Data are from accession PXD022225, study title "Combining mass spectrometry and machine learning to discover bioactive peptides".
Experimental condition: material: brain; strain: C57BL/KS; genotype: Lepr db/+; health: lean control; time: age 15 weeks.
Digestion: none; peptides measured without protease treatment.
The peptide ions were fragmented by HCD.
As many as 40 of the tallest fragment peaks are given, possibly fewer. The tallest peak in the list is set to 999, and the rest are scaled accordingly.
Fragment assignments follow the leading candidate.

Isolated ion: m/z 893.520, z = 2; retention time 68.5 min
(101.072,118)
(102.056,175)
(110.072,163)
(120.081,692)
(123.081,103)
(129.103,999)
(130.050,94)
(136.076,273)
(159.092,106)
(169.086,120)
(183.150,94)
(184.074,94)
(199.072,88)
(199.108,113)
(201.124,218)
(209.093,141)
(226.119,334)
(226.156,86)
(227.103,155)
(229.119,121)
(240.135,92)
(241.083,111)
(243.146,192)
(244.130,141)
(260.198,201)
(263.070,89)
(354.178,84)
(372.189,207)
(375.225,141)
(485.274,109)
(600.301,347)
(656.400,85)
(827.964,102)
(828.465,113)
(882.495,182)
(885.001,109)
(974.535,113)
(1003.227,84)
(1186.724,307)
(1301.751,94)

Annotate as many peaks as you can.
260.198,y2 +KI
375.225,y3 +D
1186.724,y10
1301.751,y11 +D
243.146,b2 +NK
372.189,b3 +E
485.274,b4 +L
600.301,b5 +D
827.964,b14²⁺
226.119,b2-NH3
354.178,b3-H2O
885.001,prec-NH3²⁺
201.124,int LD-CO
229.119,int LD
244.130,int DK
101.072,imm(Q)
102.056,imm(E)
120.081,imm(F)
828.465,b14²⁺ M+1

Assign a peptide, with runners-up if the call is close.
NKELDPVQKLFVDKI
Match confidence: 99%

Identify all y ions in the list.
y2, y3, y10 and y11.